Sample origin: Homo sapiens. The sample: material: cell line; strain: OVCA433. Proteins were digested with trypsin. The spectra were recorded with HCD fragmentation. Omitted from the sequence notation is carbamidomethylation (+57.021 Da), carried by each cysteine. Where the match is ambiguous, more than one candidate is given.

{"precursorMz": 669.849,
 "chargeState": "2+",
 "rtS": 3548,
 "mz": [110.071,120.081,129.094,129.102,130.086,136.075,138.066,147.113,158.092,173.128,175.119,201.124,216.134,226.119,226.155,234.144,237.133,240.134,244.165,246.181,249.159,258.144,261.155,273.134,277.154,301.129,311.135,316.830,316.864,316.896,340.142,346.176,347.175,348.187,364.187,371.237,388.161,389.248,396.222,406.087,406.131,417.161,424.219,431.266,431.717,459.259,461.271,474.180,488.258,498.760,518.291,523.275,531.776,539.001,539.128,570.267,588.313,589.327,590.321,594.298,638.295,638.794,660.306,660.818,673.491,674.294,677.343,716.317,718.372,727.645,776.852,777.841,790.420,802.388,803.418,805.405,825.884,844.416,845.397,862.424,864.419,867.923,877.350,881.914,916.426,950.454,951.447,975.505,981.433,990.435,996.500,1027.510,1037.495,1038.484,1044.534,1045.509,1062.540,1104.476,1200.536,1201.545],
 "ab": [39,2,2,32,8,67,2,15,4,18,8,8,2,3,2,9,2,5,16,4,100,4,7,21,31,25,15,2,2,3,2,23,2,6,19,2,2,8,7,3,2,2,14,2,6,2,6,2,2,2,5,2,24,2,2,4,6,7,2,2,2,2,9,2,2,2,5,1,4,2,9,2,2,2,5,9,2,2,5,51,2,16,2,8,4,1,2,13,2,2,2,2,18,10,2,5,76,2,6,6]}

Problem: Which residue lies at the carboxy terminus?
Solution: Residue: lysine (K).

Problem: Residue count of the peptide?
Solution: 12 residues.

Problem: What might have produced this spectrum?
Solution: YISIGSEAEKNK, very high

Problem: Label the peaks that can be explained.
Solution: 129.102 y1-H2O | 130.086 y1-NH3 | 136.075 immonium Y | 147.113 y1 | 173.128 int IS-CO | 201.124 int IS | 240.134 int EK-H2O | 249.159 a2 | 258.144 int EK | 261.155 y2 | 277.154 b2 | 346.176 b3-H2O | 364.187 b3 | 371.237 y3-H2O | 389.248 y3 | 417.161 int SEAE | 431.717 y8++ | 459.259 b4-H2O | 488.258 y9++ | 518.291 y4 | 531.776 y10++ | 588.313 y11++ | 589.327 y5 | 718.372 y6 | 805.405 y7 | 844.416 y8-H2O | 845.397 y8-NH3 | 862.424 y8 | 950.454 b9 | 975.505 y9 | 1044.534 y10-H2O | 1045.509 y10-NH3 | 1062.540 y10

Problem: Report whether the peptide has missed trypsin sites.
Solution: After K10; 1 in total.